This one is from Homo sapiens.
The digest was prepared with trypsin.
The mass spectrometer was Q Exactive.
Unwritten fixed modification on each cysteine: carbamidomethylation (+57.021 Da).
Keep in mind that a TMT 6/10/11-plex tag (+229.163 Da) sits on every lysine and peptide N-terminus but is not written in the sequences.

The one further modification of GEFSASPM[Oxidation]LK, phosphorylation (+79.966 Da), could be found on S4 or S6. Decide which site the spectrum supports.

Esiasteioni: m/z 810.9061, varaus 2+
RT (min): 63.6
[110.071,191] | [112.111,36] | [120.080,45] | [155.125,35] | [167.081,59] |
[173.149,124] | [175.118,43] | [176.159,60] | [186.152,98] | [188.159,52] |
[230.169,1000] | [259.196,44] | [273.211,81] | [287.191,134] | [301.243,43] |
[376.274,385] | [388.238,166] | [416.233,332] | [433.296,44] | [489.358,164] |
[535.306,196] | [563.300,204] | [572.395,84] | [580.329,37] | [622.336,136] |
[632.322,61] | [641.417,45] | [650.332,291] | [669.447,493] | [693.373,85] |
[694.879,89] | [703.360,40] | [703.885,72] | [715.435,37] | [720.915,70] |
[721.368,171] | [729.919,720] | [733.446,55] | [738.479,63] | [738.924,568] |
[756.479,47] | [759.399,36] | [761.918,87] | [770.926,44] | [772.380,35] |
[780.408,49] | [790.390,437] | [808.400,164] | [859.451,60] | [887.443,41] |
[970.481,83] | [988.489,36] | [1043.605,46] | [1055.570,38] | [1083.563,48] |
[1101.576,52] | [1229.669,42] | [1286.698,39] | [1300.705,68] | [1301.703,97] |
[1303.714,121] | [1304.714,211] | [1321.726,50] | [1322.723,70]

Modified at S6: GEFSAS[Phospho]PM[Oxidation]LK. Judged by b4 at 650.332 and b5 at 721.368, the fit is to S6 and not to S4.

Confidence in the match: secure
Explained peaks: {"120.080": "imm F", "230.169": "tag ion", "259.196": "a1", "287.191": "b1", "376.274": "y1", "388.238": "a2", "416.233": "b2", "489.358": "y2", "535.306": "a3", "563.300": "b3", "572.395": "y3-CH4SO", "622.336": "a4", "632.322": "b4-H2O", "650.332": "b4", "669.447": "y4-CH4SO", "693.373": "a5", "703.360": "b5-H2O", "715.435": "y4-H2O", "721.368": "b5", "733.446": "y4", "761.918": "parent-H3PO4++", "790.390": "b6-H3PO4", "887.443": "b7-H3PO4"}